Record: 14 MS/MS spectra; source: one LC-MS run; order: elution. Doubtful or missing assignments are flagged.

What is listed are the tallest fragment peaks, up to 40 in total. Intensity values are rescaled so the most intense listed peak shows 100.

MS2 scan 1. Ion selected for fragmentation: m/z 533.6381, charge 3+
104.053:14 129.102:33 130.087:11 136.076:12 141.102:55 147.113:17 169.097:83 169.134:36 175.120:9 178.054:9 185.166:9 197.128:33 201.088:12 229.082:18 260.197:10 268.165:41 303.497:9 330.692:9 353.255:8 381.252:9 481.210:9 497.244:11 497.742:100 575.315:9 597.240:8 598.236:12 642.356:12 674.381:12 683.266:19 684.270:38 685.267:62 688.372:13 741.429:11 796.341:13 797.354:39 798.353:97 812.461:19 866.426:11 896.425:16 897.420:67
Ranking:
* MDKTIVVAVETHKK (prob. 0.90)
Molecular formula: C70H123N19O21S
Protein: Small ribosomal subunit protein uS17 (rpsQ, A0ABT6T992)
Measured neutral mass: 1597.892 Da
Stretches of unproven order: M1-V6, E10-K13
Fragment assignments: 147.11 (y1 +K), 642.36 (y5), 741.43 (y6 +V), 812.46 (y7 +A), 688.37 (b6), 129.10 (y1-H2O), 130.09 (y1-NH3), 104.05 (imm M)

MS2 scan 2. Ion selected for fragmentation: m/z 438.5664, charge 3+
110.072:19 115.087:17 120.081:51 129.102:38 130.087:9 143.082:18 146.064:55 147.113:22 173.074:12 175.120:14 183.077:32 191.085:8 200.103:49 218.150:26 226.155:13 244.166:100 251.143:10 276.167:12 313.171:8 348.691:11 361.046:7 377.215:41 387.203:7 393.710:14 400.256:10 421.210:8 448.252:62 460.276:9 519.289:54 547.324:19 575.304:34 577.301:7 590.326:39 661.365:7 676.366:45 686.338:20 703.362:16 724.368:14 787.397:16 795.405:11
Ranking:
* FKETFAAAATTR (prob. 0.99)
Molecular formula: C59H92N16O18
Measured neutral mass: 1312.677 Da
Stretches of unproven order: F1-K2, E3-F5
Fragment assignments: 175.12 (y1 +R), 377.22 (y3 +TT), 448.25 (y4 +A), 519.29 (y5 +A), 590.33 (y6 +A), 661.37 (y7 +A), 276.17 (b2 +FK), 724.37 (b6), 795.41 (b7 +A), 251.14 (y5-H2O^2), 575.30 (y11-NH3^2), 387.20 (b3-H2O), 120.08 (imm F)

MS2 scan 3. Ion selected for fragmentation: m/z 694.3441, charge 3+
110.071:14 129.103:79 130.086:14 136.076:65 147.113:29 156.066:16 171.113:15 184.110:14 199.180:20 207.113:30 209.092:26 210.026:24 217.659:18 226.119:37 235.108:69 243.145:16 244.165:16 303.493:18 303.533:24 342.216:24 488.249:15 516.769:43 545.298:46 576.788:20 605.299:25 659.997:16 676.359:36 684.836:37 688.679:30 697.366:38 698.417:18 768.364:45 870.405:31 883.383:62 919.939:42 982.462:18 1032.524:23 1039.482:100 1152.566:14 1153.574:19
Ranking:
* NKVDGVYSADPFKDPTAEK (prob. 0.90)
Molecular formula: C92H141N23O32
Protein: Uridylate kinase (pyrH, A0ABT6TH71)
Measured neutral mass: 2080.010 Da
Stretches of unproven order: N1-K2, D4-D10, P11-D14, P15-E18
Fragment assignments: 147.11 (y1 +K), 545.30 (y5), 1032.52 (y9), 516.77 (y9^2), 870.41 (y16^2), 919.94 (y17^2 +V), 243.15 (b2 +NK), 342.22 (b3 +V), 129.10 (y1-H2O), 130.09 (y1-NH3), 226.12 (b2-NH3), 688.68 (precursor-NH3^3), 488.25 (internal-DPFK), 136.08 (imm Y)

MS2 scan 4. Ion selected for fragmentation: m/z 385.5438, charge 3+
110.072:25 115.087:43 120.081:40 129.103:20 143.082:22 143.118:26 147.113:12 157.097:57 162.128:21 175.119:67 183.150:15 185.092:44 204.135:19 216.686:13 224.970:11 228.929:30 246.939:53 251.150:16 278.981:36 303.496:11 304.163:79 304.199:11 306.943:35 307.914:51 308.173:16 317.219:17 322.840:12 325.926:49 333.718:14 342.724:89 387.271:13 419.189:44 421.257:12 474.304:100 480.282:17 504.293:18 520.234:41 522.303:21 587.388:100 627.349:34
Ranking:
* GIHLTLTDER (prob. 0.99)
Molecular formula: C49H83N15O17
Protein: DNA gyrase subunit B (gyrB, A0ABT6TT34)
Measured neutral mass: 1153.610 Da
Stretches of unproven order: G1-H3
Fragment assignments: 175.12 (y1 +R), 304.16 (y2 +E), 419.19 (y3 +D), 520.23 (y4 +T), 308.17 (b3 +GIH), 421.26 (b4 +L), 522.30 (b5 +T), 504.29 (b5-H2O), 143.12 (a2), 110.07 (imm H)

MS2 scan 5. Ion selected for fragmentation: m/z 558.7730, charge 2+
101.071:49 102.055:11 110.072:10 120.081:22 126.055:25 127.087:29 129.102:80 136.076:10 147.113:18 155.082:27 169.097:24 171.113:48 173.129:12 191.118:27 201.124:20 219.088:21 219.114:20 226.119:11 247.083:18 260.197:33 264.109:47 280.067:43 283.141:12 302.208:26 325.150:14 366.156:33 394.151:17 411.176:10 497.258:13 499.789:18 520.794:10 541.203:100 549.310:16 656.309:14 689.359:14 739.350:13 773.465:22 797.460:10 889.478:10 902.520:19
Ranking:
* AFEIGM(ox)AYAK (prob. 0.90)
Molecular formula: C51H77N11O15S
Measured neutral mass: 1115.531 Da
Stretches of unproven order: A1-F2, E3-I4, G5-A9
Fragment assignments: 147.11 (y1 +K), 656.31 (y6), 219.11 (b2 +AF), 129.10 (y1-H2O), 201.12 (y2-NH3), 191.12 (a2), 102.06 (imm E), 120.08 (imm F), 136.08 (imm Y)

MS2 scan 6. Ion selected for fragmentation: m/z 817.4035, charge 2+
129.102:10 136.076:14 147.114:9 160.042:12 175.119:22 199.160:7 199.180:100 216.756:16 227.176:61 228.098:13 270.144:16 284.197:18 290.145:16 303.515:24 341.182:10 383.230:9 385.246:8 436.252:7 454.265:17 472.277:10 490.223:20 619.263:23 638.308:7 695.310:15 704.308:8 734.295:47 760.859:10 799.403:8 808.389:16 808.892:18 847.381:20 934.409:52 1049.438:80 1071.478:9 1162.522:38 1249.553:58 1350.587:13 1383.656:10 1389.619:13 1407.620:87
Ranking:
* ILGTSLDSIDEAEDR (prob. 0.99)
Molecular formula: C67H112N18O29
Measured neutral mass: 1632.792 Da
Stretches of unproven order: A12-E13
Fragment assignments: 175.12 (y1 +R), 290.15 (y2 +D), 490.22 (y4 +AE), 619.26 (y5 +E), 734.30 (y6 +D), 847.38 (y7 +I), 934.41 (y8 +S), 1049.44 (y9 +D), 1162.52 (y10 +L), 1249.55 (y11 +S), 1350.59 (y12 +T), 1407.62 (y13 +G), 704.31 (y13^2), 760.86 (y14^2 +L), 227.18 (b2 +IL), 284.20 (b3 +G), 385.25 (b4 +T), 472.28 (b5 +S), 1389.62 (y13-H2O), 695.31 (y13-H2O^2), 454.27 (b5-H2O), 199.18 (a2), 808.39 (precursor-H2O^2), 808.89 (precursor-NH3^2)

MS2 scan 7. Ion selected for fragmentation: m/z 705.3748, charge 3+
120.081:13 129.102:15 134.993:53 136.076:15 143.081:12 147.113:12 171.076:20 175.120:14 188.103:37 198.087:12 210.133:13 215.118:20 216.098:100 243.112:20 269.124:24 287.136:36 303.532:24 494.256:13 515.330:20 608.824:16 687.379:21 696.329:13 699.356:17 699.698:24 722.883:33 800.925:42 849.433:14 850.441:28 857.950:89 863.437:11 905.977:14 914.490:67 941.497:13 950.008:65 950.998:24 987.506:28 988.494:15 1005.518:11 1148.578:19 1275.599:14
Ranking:
* NTALNGVLDTKHYGDILNR (prob. 0.99)
Molecular formula: C91H148N28O30
Measured neutral mass: 2113.103 Da
Stretches of unproven order: N1-T2, G6-V7, L8-D9, T10-K11, G14-D15, I16-N18
Fragment assignments: 175.12 (y1 +R), 515.33 (y4 +ILN), 687.38 (y6 +GD), 850.44 (y7 +Y), 987.51 (y8 +H), 494.26 (y8^2), 608.82 (y10^2 +TK), 722.88 (y12^2 +LD), 800.93 (y14^2 +GV), 857.95 (y15^2 +N), 914.49 (y16^2 +L), 950.01 (y17^2 +A), 216.10 (b2 +NT), 287.14 (b3 +A), 849.43 (y15-NH3^2), 905.98 (y16-NH3^2), 941.50 (y17-NH3^2), 198.09 (b2-H2O), 269.12 (b3-H2O), 188.10 (a2), 699.70 (precursor-NH3^3), 136.08 (imm Y)

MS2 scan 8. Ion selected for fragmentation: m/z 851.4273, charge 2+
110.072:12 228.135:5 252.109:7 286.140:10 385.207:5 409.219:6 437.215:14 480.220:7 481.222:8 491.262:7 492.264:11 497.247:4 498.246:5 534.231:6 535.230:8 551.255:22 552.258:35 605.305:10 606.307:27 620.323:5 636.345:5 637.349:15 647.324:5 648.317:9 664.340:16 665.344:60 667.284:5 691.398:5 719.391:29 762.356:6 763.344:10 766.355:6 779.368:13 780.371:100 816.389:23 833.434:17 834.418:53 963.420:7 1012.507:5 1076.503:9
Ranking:
* ADVVQILM(ox)PDETQAR (prob. 0.90)
Molecular formula: C71H120N20O26S
Protein: Ketol-acid reductoisomerase (NADP(+)) (ilvC, A0ABT6TK08)
Measured neutral mass: 1700.840 Da
Stretches of unproven order: A1-V3, Q5-I6, P9-R15
Fragment assignments: 816.39 (y7), 963.42 (y8 +M(ox)), 1076.50 (y9 +L), 286.14 (b3 +ADV), 385.21 (b4 +V), 1012.51 (y9-CH4SO)

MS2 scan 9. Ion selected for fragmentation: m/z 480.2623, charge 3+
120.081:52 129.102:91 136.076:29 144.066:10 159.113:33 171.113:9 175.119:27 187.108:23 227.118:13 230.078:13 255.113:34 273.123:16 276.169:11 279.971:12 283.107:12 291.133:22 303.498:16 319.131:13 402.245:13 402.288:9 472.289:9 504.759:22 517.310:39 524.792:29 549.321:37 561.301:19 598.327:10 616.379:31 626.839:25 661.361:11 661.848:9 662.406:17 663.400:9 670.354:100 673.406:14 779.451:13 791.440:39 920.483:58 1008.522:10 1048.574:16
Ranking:
* VSGFKEELFNLR (prob. 0.99)
Molecular formula: C66H103N17O19
Protein: Large ribosomal subunit protein uL29 (rpmC, A0ABT6T985)
Measured neutral mass: 1437.765 Da
Stretches of unproven order: N10-L11
Fragment assignments: 175.12 (y1 +R), 402.25 (y3 +NL), 549.32 (y4 +F), 662.41 (y5 +L), 791.44 (y6 +E), 920.48 (y7 +E), 1048.57 (y8 +K), 524.79 (y8^2), 598.33 (y9^2 +F), 626.84 (y10^2 +G), 670.35 (y11^2 +S), 187.11 (b2 +VS), 661.85 (y11-NH3^2), 159.11 (a2), 276.17 (internal-FK), 120.08 (imm F)

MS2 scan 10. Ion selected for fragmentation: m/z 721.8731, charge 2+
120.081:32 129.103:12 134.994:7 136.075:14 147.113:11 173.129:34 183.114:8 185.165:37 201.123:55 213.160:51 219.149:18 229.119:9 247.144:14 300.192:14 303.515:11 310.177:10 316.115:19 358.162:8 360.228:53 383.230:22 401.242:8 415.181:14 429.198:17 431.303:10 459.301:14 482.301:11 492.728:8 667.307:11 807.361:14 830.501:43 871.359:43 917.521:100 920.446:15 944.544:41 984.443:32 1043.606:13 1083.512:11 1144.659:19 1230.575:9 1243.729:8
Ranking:
* VLFVIGM(ox)GNADYK (prob. 0.99)
Molecular formula: C66H103N15O19S
Protein: Stage II sporulation protein P (KB449_23725, A0ABT6TME4)
Measured neutral mass: 1441.732 Da
Stretches of unproven order: V1-L2, G6-M7, G8-D11
Fragment assignments: 147.11 (y1 +K), 310.18 (y2 +Y), 667.31 (y6), 871.36 (y8 +GM(ox)), 984.44 (y9 +I), 492.73 (y9^2), 1083.51 (y10 +V), 1230.58 (y11 +F), 213.16 (b2 +VL), 360.23 (b3 +F), 459.30 (b4 +V), 129.10 (y1-H2O), 807.36 (y8-CH4SO), 920.45 (y9-CH4SO), 185.17 (a2), 431.30 (a4), 120.08 (imm F), 136.08 (imm Y)

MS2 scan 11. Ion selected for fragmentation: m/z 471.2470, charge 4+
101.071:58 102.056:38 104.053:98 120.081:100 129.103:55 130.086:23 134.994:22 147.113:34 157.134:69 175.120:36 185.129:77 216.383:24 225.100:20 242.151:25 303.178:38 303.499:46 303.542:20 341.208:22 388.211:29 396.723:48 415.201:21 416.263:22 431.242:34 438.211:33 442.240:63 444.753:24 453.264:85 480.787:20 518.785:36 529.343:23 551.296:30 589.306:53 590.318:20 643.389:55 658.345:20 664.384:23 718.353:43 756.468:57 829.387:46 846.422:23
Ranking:
* GKDHLLQLMQEFSHAK (prob. 0.99)
Molecular formula: C83H132N24O24S
Measured neutral mass: 1880.959 Da
Stretches of unproven order: G1-H4, S13-A15
Fragment assignments: 147.11 (y1 +K), 442.24 (y4 +SHA), 589.31 (y5 +F), 718.35 (y6 +E), 846.42 (y7 +Q), 438.21 (b4), 551.30 (b5 +L), 664.38 (b6 +L), 396.72 (b7^2 +Q), 453.26 (b8^2 +L), 518.79 (b9^2 +M), 129.10 (y1-H2O), 130.09 (y1-NH3), 829.39 (y7-NH3), 415.20 (y7-NH3^2), 388.21 (b7-NH3^2), 444.75 (b8-NH3^2), 225.10 (internal-SH), 242.15 (internal-LQ), 101.07 (imm Q), 102.06 (imm E), 104.05 (imm M), 120.08 (imm F)

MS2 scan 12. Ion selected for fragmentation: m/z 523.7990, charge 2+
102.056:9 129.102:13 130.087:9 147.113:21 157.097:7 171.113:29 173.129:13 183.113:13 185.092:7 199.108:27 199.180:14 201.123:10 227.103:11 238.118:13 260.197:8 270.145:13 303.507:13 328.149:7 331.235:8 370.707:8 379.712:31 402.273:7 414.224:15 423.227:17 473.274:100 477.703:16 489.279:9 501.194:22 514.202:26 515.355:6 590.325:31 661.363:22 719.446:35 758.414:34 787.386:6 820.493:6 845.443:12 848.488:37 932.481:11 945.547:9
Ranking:
* TPEGFLAALK (prob. 0.99)
Molecular formula: C49H79N11O14
Protein: Extracellular solute-binding protein (KB449_06045, A0ABT6TDU5)
Measured neutral mass: 1045.583 Da
Stretches of unproven order: G4-F5
Fragment assignments: 147.11 (y1 +K), 260.20 (y2 +L), 331.24 (y3 +A), 402.27 (y4 +A), 515.36 (y5 +L), 719.45 (y7 +GF), 848.49 (y8 +E), 945.55 (y9 +P), 473.27 (y9^2), 199.11 (b2 +TP), 328.15 (b3 +E), 129.10 (y1-H2O), 130.09 (y1-NH3), 171.11 (a2), 227.10 (internal-PE), 102.06 (imm E)
Another precursor seems to contribute: LSSPATLNSR (2+, m/z 523.29): 201.12 (b2), 489.28 (y4), 590.33 (y5), 661.36 (y6), 758.41 (y7), 845.44 (y8), 932.48 (y9)

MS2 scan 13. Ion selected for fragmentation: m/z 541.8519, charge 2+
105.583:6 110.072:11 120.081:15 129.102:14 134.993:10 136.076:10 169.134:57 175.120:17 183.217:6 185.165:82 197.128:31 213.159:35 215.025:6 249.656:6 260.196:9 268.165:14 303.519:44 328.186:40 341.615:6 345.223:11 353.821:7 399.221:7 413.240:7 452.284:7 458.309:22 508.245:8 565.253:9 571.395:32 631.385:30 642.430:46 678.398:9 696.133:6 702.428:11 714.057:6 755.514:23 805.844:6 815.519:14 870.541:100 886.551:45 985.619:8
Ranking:
* VLDLAILVAR (prob. 0.99)
Molecular formula: C50H91N13O13
Protein: DUF6530 family protein (KB449_17880, A0ABT6TJ28)
Measured neutral mass: 1081.689 Da
Stretches of unproven order: V1-L2, V8-A9
Fragment assignments: 175.12 (y1 +R), 345.22 (y3 +VA), 458.31 (y4 +L), 571.40 (y5 +I), 642.43 (y6 +A), 755.51 (y7 +L), 870.54 (y8 +D), 213.16 (b2 +VL), 328.19 (b3 +D), 185.17 (a2), 413.24 (internal-LDLA)

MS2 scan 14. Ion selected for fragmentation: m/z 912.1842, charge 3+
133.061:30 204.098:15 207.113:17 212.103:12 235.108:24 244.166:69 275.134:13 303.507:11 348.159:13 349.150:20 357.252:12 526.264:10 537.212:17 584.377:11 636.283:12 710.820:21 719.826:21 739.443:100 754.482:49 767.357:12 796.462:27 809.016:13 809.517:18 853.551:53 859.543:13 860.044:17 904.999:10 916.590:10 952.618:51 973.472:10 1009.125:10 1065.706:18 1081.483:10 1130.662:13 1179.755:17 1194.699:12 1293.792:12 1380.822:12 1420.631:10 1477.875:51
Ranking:
* M(ox)SIQDQNAITPQALINIRPVIAAIK (prob. 0.60)
Measured neutral mass: 2733.531 Da
Fragment assignments: 809.02 (y15^2), 859.54 (y16^2 +T), 796.46 (y22^3), 348.16 (b3 +M(ox)SI), 809.52 (y15^2 13C), 860.04 (y16^2 13C)

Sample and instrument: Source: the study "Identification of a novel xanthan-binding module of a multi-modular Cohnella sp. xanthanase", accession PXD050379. Material from Cohnella sp. was analysed. Culture supernatants in LDS buffer, short NuPAGE run, in-gel trypsin digestion; nanoLC C18 110 min gradient on Q Exactive HF-X, positive DDA HCD; MaxQuant LFQ. The sample: strain: 56 VKM B-36720; genome: JAZDQE000000000; material: culture supernatant (secretome); extract: in-gel tryptic digest. The protease used was trypsin. Note that fragmentation was by HCD.